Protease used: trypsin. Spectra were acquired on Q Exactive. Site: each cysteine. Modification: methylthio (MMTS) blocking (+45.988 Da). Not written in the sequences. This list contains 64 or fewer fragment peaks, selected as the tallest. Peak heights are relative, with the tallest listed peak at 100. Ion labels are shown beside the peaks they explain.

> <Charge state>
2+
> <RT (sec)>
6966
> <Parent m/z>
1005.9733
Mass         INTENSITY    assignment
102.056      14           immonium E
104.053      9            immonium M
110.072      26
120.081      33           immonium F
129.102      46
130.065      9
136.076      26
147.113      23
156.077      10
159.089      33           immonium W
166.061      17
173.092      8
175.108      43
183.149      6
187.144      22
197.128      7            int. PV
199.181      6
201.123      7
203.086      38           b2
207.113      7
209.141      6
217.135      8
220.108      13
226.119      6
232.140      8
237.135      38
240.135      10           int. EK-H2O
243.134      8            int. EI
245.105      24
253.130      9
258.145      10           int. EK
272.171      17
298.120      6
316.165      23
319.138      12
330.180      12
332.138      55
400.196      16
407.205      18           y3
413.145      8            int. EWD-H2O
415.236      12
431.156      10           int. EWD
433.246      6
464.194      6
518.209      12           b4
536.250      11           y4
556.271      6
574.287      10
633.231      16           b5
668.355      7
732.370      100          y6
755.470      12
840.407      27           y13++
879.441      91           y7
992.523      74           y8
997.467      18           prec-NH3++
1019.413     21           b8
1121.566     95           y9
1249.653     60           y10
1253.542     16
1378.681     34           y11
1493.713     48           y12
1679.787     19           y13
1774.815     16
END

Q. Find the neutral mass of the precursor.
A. The neutral mass is 2009.932 Da, from (m/z − 1.00728) × 2.

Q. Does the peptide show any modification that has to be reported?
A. No.

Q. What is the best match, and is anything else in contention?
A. MAEWDEKEIFPVETMR
Estimated probability: 0.99
Not ruled out: n/a